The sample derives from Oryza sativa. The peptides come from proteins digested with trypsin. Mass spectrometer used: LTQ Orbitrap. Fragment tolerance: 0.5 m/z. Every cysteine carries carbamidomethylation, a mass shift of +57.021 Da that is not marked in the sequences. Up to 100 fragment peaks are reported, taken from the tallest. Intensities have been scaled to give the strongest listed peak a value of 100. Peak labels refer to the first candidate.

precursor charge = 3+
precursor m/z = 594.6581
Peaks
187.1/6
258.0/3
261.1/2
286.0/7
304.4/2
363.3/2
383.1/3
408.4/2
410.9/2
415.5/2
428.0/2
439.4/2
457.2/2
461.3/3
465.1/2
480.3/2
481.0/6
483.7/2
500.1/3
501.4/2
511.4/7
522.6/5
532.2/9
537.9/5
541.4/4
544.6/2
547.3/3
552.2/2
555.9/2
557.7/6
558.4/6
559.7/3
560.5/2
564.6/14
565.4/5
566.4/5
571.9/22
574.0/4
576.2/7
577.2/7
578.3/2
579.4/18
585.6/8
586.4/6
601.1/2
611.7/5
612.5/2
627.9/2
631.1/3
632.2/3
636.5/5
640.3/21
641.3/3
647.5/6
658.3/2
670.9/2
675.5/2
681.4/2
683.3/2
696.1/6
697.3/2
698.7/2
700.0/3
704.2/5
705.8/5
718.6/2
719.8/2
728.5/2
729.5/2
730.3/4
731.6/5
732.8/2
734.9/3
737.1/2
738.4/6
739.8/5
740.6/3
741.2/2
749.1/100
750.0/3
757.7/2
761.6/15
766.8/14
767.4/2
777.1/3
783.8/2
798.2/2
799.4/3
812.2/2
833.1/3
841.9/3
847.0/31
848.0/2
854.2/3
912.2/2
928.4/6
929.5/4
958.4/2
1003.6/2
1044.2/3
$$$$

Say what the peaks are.
y4 at 383.1; y5 at 511.4; y6 at 640.3; b6 at 799.4; b7 at 928.4; b9²⁺ at 571.9; b13³⁺ at 532.2; b14²⁺ at 847.0; a2 at 258.0; y13²⁺ or b12²⁺ at 749.1; y6+i at 641.3; b7+i at 929.5

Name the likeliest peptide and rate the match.
1. VWFRPLEDVEKPPVA (confidence 0.99)